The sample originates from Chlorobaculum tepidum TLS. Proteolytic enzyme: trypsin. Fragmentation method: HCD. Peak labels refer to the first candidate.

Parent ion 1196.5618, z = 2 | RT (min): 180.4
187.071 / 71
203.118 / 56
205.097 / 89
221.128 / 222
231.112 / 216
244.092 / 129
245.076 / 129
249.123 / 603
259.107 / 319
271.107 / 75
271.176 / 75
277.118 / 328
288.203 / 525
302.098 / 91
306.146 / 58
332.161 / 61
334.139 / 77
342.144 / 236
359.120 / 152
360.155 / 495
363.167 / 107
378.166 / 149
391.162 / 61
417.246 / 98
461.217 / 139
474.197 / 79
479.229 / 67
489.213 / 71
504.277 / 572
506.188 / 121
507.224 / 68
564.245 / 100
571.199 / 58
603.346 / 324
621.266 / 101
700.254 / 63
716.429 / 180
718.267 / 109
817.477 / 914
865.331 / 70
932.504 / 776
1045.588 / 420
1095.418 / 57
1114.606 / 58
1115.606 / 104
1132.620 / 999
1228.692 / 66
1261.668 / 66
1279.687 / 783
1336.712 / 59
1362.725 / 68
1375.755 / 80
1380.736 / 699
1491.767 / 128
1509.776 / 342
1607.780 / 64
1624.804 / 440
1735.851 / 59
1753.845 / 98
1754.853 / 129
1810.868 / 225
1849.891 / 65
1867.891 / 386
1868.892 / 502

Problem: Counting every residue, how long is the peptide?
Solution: 21 residues long.

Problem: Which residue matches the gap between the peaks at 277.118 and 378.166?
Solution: Measured gap 101.048 versus residue mass 101.048: a match to threonine (T).

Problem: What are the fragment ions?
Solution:
y2+: 288.203
y3+: 417.246
y4+: 504.277
y5+: 603.346
y6+: 716.429
y7+: 817.477
y8+: 932.504
y9+: 1045.588
y10+: 1132.620
y11+: 1279.687
y12+: 1380.736
y13+: 1509.776
y14+: 1624.804
y15+: 1753.845
y16+: 1810.868
y17+: 1867.891
b2+: 277.118
b3+: 378.166
y2-NH3+: 271.176
y10-H2O+: 1114.606
y11-H2O+: 1261.668
y12-H2O+: 1362.725
y13-H2O+: 1491.767
y14-NH3+: 1607.780
y15-H2O+: 1735.851
y17-H2O+: 1849.891
b2-H2O+: 259.107
b3-H2O+: 360.155
b4-H2O+: 507.224
b5-H2O+: 564.245
b6-H2O+: 621.266
b8-H2O+: 865.331
b10-H2O+: 1095.418
a2+: 249.123
int GE: 187.071
int FG: 205.097
int GGE: 244.092
int ED: 245.076
int GED: 302.098
int TFG: 306.146
int GGED: 359.120
int TFGG: 363.167
int FGGE: 391.162
y15+ 13C: 1754.853
y17+ 13C: 1868.892

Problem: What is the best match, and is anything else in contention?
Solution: EFTFGGEDETFSIDTLVSEIR
Certainty: 99%